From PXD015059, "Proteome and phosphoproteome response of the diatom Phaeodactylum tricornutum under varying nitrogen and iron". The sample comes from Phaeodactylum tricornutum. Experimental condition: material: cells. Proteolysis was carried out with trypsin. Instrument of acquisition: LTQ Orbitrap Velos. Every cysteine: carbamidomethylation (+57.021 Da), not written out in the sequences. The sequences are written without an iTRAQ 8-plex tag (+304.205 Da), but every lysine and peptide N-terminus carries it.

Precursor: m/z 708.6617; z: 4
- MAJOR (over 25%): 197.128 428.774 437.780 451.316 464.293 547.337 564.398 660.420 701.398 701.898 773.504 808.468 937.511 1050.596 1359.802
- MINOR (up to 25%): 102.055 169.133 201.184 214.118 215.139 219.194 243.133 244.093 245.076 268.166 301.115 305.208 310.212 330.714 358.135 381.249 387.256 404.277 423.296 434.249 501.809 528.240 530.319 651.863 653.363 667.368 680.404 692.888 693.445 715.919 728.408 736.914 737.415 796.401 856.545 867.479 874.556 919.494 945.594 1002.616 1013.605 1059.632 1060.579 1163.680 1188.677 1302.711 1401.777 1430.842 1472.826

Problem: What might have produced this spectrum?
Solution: ELIITAGGENVAPVLIEDELK
Posterior probability: 99%

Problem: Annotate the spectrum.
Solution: 451.316 -> y1, 564.398 -> y2, 693.445 -> y3, 808.468 -> y4, 937.511 -> y5, 1050.596 -> y6, 1163.680 -> y7, 1359.802 -> y9, 680.404 -> y9²⁺, 1430.842 -> y10, 715.919 -> y10²⁺, 434.249 -> b1, 547.337 -> b2, 660.420 -> b3, 773.504 -> b4, 874.556 -> b5, 945.594 -> b6, 1002.616 -> b7, 1059.632 -> b8, 1188.677 -> b9, 1302.711 -> b10, 1401.777 -> b11, 1472.826 -> b12, 919.494 -> y5-H2O, 856.545 -> b5-H2O, 169.133 -> int. PV-CO, 197.128 -> int. PV, 214.118 -> int. NV, 215.139 -> int. IT, 243.133 -> int. IE, 244.093 -> int. EN, 245.076 -> int. ED, 268.166 -> int. VAP, 301.115 -> int. GEN, 310.212 -> int. PVL, 358.135 -> int. GGEN, 381.249 -> int. APVL, 423.296 -> int. PVLI, 667.368 -> int. PVLIED, 102.055 -> Imm-E

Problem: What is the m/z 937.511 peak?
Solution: Identity of m/z 937.511: y5 - the last 5 residues (EDELK), charge 1+.